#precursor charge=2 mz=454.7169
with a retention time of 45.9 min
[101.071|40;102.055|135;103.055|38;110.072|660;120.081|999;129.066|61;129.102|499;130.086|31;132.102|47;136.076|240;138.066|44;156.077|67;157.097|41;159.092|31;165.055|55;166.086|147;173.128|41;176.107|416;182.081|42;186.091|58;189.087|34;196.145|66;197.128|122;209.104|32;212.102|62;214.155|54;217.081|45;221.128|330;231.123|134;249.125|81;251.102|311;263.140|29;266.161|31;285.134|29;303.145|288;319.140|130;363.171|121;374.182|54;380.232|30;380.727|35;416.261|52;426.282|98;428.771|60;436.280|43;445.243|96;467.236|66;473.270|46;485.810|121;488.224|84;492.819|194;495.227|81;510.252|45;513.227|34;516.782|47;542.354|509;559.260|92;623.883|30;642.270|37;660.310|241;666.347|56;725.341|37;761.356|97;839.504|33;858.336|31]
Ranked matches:
- FTTANAHF	99%
PTMs: none | Molecular formula: C42H57N11O12 | Calculated mass: 907.4188 Da | Precursor error: +0.5 ppm | Intensity explained: 41% | Cleavages seen: 7 of 7 | Precursor neutral mass: 907.419 Da | Order not shown by the fragments: none
Fragment matches: 110.072 immonium H, 120.081 immonium F, 166.086 y1+, 209.104 internal AH, 221.128 a2+, 249.125 b2+, 285.134 y2-H2O+, 303.145 y2+, 363.171 b7-H2O++, 374.182 y3+, 488.224 y4+, 559.260 y5+, 660.310 y6+, 725.341 b7-H2O+, 761.356 y7+

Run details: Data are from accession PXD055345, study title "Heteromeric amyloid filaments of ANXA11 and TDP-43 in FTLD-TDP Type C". The sample was obtained from Homo sapiens. Sarkosyl-insoluble filaments, HFIP disassembly, urea, reduction/alkylation, chymotrypsin digestion, STAGE-tip fractionation (5-60% MeCN), nanoLC C18, Q Exactive Plus, DDA top15. Sample details: material: prefrontal cortex, sarkosyl-insoluble filament extract; clinical group: FTLD-TDP type C; extract: sarkosyl-insoluble, chymotrypsin digest; fraction: 3. Digested with chymotrypsin. Acquired on Q Exactive Plus with HCD.